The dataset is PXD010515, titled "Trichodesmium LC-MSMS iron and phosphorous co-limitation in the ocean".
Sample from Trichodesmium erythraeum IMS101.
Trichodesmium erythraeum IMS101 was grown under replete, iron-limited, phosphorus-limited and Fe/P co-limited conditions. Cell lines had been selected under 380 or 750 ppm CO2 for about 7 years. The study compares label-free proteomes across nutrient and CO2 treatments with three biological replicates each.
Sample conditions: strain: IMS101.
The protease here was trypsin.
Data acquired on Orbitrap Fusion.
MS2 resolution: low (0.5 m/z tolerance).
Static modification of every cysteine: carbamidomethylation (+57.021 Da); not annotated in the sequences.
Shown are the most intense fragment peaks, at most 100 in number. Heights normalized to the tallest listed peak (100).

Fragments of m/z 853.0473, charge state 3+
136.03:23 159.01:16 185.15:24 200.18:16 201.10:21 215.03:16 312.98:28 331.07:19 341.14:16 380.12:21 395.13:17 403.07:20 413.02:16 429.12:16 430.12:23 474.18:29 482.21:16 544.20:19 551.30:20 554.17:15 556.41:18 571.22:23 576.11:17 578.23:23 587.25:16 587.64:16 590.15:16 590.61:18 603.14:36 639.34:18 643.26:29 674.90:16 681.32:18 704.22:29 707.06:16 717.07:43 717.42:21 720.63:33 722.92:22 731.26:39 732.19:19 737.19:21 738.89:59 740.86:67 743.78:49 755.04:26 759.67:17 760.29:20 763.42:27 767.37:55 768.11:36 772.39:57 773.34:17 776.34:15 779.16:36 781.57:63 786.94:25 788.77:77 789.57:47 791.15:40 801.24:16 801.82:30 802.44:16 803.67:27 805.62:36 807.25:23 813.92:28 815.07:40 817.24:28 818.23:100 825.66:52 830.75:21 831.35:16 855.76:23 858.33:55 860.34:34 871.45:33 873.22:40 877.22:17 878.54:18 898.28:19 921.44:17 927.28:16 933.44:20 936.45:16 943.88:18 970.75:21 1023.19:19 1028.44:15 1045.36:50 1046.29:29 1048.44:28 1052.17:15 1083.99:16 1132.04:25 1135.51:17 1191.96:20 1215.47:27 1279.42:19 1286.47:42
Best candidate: DSQVLYTDVWASM(+15.99)GQEQEANNR
Estimated confidence: 99%
PTMs: oxidation on M13; Chemical formula: C106H161N31O41S; Theoretical neutral mass: 2556.1187 Da; Cleavages seen: 12 of 21; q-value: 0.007; Organism: Trichodesmium erythraeum; Observed mass: 2556.120 Da
Fragment matches: {"y3": 403.07, "y4": 474.18, "y5": 603.14, "y6": 731.26, "y7": 860.34, "y9": 1045.36, "y11": 1279.42, "y14++": 818.23, "b3": 331.07, "b4": 430.12, "b7": 807.25, "b21++": 1191.96, "b3-H2O": 312.98, "immonium Y": 136.03, "immonium W": 159.01, "y6 isotope": 732.19, "y9 isotope": 1046.29}